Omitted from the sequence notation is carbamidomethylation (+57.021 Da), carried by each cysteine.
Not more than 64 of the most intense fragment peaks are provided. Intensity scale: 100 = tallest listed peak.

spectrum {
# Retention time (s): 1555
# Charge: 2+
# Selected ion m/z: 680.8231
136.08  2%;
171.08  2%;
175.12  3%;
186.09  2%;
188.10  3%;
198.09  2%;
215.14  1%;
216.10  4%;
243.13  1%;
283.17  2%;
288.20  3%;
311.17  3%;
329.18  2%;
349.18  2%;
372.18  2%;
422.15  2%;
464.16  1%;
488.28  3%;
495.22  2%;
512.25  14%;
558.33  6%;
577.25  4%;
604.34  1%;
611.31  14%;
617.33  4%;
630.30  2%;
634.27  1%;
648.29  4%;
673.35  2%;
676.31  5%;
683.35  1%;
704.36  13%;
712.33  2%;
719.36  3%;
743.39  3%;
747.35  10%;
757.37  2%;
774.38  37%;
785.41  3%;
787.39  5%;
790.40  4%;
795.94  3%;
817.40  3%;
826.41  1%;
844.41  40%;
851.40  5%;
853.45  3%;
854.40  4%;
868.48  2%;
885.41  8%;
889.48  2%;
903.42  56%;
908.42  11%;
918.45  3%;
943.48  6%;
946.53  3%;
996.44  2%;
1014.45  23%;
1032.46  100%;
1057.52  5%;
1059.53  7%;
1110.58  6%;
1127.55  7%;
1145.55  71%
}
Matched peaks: 175.12 -> y1 +R; 349.18 -> y3 +SS; 512.25 -> y4 +Y; 611.31 -> y5 +V; 774.38 -> y6 +Y; 903.42 -> y7 +E; 1032.46 -> y8 +E; 1145.55 -> y9 +L; 216.10 -> b2 +NT; 329.18 -> b3 +L; 495.22 -> y4-17; 885.41 -> y7-18; 1014.45 -> y8-18; 1127.55 -> y9-18; 198.09 -> b2-18; 311.17 -> b3-18; 188.10 -> a2; 215.14 -> internal TL; 243.13 -> internal LE; 372.18 -> internal LEE; 422.15 -> internal EEY; 136.08 -> Imm-Y
Leading candidate: NTLEEYVYSSR - 99%
Error: +0.7 ppm
Share of listed intensity explained: 65%
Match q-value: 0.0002
Protein: Uncharacterized protein (PPAR00522_LOCUS9772, A0A7S0V3W5)
Residues: 137-147
Order taken from the database: N1-T2

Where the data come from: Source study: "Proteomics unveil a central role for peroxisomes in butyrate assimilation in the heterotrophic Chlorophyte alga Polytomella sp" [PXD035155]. Sample species: Polytomella sp. SAG 198.80. Digested with trypsin. Instrument used: Q Exactive HF.